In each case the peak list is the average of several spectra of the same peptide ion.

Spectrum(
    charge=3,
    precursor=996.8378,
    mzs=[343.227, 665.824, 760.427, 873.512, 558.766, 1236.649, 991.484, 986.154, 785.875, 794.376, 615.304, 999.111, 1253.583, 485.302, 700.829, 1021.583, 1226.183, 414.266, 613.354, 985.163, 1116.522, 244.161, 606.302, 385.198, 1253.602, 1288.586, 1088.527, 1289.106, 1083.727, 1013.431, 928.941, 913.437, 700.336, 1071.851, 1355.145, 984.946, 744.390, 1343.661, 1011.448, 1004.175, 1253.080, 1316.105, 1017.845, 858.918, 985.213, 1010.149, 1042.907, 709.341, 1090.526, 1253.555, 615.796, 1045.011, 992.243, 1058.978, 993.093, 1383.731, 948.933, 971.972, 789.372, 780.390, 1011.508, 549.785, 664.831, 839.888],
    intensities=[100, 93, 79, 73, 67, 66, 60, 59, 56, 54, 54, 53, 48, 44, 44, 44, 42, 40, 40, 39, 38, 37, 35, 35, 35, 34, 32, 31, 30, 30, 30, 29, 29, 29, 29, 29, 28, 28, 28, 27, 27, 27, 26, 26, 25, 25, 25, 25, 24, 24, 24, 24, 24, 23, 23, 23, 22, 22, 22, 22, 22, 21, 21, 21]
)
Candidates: {"ETTIHATFTNLTSSTFTDFIFQAAVPK": "99%"}
Modifications: none
Theoretical neutral mass: 2987.4917 Da
Fragment assignments: 244.161 = y2, 343.227 = y3, 414.266 = y4, 485.302 = y5, 558.766 = b10²⁺, 606.302 = b11-H2O²⁺, 613.354 = y6, 615.304 = b11²⁺, 615.796 = b11²⁺+i, 665.824 = b12²⁺, 700.336 = b13-H2O²⁺, 700.829 = b13-NH3²⁺, 709.341 = b13²⁺, 760.427 = y7, 794.376 = b15-H2O²⁺, 873.512 = y8, 984.946 = b18²⁺, 1088.527 = a10, 1116.522 = b10, 1236.649 = y11, 1383.731 = y12

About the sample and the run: Sample species: Zea mays. Note that fragmentation was by CID.